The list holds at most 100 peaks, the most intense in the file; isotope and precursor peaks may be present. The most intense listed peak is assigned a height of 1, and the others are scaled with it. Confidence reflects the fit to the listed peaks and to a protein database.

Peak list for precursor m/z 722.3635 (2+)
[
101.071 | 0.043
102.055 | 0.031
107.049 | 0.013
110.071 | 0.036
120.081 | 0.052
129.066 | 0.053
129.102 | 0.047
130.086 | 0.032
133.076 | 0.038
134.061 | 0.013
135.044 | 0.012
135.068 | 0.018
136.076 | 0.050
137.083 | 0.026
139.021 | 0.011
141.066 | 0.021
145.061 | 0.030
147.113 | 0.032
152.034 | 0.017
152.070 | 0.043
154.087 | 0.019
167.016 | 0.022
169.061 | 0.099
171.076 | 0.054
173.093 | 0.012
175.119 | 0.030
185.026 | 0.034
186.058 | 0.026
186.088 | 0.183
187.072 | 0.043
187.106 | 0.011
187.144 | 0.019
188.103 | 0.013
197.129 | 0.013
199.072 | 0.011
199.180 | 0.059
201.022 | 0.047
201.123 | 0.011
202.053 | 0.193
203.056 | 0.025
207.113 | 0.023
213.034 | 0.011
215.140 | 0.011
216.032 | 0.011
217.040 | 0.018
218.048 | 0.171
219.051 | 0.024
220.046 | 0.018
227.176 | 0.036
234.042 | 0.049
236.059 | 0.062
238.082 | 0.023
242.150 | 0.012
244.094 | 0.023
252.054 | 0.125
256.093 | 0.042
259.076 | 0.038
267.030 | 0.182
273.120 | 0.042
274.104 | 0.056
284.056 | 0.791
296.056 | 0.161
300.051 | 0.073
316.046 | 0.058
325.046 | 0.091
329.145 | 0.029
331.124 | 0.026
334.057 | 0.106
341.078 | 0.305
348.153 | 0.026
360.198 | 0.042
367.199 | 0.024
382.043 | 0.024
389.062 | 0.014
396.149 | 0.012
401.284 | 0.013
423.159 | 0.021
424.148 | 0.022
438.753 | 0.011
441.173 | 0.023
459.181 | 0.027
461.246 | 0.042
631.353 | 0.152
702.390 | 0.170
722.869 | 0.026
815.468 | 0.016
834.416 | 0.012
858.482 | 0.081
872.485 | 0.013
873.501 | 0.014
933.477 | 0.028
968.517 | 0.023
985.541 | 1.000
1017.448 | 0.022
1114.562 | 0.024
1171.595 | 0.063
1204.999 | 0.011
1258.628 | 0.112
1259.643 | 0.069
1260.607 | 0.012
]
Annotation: 175.12 [y1], 360.20 [y3], 461.25 [y4], 631.35 [y6], 702.39 [y7], 815.47 [y8], 872.49 [y9], 985.54 [y10], 1171.60 [y12], 1258.63 [y13], 186.09 [b2], 273.12 [b3], 459.18 [b5], 968.52 [y10-NH3], 169.06 [b2-NH3], 256.09 [b3-NH3], 441.17 [b5-H2O], 242.15 [internal GLA], 274.10 [internal SGE], 101.07 [imm. Q], 102.06 [imm. E]
Match: GQSGEP(ox)GLAGLTGQR, high
Mods: oxidation on P6; Elemental formula: C58H98N20O23; Theoretical neutral mass: 1442.7114 Da; Explained intensity: 35%; Bond coverage: 10 of 14; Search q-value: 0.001; Source protein: Collagen, type V, alpha 3b isoform X1 (col5a3b, A0A8M6Z682)

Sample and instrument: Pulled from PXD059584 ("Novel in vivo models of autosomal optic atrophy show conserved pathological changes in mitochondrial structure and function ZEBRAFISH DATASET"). This sample is of Danio rerio origin. Sample conditions: material: larval heads. The peptides come from proteins digested with trypsin. Instrument for these spectra: Q Exactive. The software merged each recognised isotope cluster into one peak at charge 1.